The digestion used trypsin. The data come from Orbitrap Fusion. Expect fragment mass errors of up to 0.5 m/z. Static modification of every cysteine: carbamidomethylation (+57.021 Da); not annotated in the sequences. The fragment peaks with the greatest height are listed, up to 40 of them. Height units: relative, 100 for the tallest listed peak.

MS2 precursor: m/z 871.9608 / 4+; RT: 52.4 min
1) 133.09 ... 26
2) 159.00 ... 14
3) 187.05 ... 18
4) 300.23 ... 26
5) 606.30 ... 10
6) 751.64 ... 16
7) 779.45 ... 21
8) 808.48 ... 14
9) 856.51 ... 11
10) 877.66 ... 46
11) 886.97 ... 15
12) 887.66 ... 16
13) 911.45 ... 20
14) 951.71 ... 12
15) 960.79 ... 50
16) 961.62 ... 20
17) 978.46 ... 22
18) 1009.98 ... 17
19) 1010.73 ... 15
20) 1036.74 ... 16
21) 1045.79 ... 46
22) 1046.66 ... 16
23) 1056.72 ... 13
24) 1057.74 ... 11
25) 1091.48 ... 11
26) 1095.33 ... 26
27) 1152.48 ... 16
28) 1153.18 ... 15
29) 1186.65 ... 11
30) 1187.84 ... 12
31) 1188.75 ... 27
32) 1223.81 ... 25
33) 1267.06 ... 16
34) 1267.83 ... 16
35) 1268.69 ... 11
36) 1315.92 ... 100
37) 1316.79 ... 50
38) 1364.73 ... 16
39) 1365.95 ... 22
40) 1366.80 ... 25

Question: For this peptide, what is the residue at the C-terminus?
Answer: That is lysine (K).

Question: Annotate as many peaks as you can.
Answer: [(606.30, "y5"), (808.48, "y7 +SD"), (978.46, "y9 +GL"), (1091.48, "y10 +L"), (1364.73, "y13 +SSV"), (751.64, "y14++ +H"), (886.97, "y17++ +SAL"), (960.79, "y18++ +F"), (1009.98, "y19++ +V"), (1045.79, "y20++ +A"), (1095.33, "y21++ +V"), (1152.48, "y22++ +D"), (1223.81, "y24++ +AA"), (1267.06, "y25++ +S"), (1315.92, "y26++ +P"), (877.66, "y26+++"), (911.45, "y27+++ +T"), (187.05, "b2 +SV"), (300.23, "b3 +L"), (951.71, "y18-H2O++"), (1036.74, "y20-H2O++"), (159.00, "a2")]

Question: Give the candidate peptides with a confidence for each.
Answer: SVLLGNGLTPSAADVAVFSALHSSVLGLSDSDKEK
Confidence: 0.99

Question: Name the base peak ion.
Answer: Ion y26++ is the peak at m/z 1315.92: the last 26 residues (PSAADVAVFSALHSSVLGLSDSDKEK), charge 2+.

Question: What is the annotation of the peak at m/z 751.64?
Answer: m/z 751.64 is identified as y14++, representing the last 14 residues (HSSVLGLSDSDKEK), charge 2+.